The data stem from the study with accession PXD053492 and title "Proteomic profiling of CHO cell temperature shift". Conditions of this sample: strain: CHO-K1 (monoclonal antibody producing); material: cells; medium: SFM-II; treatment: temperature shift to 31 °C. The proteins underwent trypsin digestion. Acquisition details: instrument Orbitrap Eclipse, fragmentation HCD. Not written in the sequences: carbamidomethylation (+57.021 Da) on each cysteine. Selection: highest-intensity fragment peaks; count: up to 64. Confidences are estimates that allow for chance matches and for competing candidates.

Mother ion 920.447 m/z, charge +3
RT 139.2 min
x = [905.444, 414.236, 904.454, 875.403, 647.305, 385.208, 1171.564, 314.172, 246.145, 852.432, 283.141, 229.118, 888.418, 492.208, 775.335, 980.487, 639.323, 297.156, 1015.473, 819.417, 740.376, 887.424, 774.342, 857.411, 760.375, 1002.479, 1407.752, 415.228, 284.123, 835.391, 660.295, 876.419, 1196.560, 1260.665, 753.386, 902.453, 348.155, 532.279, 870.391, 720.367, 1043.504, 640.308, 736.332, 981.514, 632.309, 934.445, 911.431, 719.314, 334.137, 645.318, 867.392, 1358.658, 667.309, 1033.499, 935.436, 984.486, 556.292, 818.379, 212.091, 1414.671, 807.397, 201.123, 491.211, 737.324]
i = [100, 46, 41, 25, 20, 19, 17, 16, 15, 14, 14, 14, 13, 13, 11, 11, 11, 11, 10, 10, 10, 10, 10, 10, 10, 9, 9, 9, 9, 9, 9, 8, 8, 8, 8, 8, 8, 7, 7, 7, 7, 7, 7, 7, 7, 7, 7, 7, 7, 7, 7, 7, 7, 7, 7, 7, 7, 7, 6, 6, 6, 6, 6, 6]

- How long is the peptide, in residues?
  Residues: 26.

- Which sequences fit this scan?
  1) ALEAFDLDPAQWGVNVQPYSGSPANL (prob. 0.99)

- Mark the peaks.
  {"y2 +NL": 246.145, "y4 +PA": 414.236, "y7 +SGS": 645.318, "y9 +PY": 905.444, "y10 +Q": 1033.499, "b3 +ALE": 314.172, "b4 +A": 385.208, "b5 +F": 532.279, "b6 +D": 647.305, "b10": 1043.504, "b11 +Q": 1171.564, "b13 +WG": 1414.671, "y2-NH3": 229.118, "y9-H2O": 887.424, "y9-NH3": 888.418, "y10-H2O": 1015.473, "b8-H2O": 857.411, "int. PAN": 283.141, "int. DPA": 284.123, "int. PAQ": 297.156, "int. EAF": 348.155, "int. PYSGS": 492.208, "int. PAQWGV": 639.323}

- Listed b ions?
  b3, b4, b5, b6, b10, b11 and b13.